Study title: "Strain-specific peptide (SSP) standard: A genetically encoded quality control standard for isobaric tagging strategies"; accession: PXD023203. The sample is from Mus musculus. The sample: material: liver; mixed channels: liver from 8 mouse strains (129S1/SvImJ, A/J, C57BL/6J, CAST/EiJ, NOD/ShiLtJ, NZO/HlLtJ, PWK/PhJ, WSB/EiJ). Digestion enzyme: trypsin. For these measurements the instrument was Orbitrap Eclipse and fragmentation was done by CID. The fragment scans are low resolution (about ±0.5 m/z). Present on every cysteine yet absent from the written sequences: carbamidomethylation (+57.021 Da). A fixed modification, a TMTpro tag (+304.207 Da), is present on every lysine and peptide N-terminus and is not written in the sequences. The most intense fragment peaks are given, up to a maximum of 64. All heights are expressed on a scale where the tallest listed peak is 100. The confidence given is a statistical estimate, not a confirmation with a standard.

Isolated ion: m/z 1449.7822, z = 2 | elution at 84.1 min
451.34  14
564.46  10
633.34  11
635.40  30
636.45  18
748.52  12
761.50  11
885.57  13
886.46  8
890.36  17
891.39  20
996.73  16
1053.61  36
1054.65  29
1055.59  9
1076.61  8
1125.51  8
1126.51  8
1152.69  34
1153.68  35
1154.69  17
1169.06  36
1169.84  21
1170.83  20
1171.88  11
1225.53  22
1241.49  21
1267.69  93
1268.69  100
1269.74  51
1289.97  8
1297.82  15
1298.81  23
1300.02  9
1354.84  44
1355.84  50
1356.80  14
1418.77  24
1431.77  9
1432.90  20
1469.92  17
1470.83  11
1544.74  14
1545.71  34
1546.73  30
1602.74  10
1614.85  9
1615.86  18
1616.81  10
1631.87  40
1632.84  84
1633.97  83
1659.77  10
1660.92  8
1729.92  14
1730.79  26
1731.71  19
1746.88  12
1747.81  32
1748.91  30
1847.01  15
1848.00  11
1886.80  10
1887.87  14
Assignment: SQIQEYVDYNGGAGVQHIALK, 0.99
Formula: C117[13C]14H206N30[15N]4O39
Precursor mass error: -1.2 ppm
Share of listed intensity explained: 30%
Protein: 4-hydroxyphenylpyruvate dioxygenase (Hpd, P49429)
Location: 250-270
Organism: Mus musculus
Precursor neutral mass: 2897.550 Da
Residues the ladder does not order: S1-I3, E5-Y6, Y9-N10, G12-A13, G14-Q16
Annotation: 451.34: y1; 564.46: y2; 633.34: b3; 635.40: y3; 748.52: y4; 761.50: b4; 885.57: y5; 886.46: y5 isotope; 1053.61: b6; 1054.65: b6 isotope; 1152.69: b7; 1267.69: b8; 1297.82: y10; 1354.84: y11; 1544.74: b10; 1614.85: y13-NH3; 1631.87: y13; 1729.92: b13; 1746.88: y14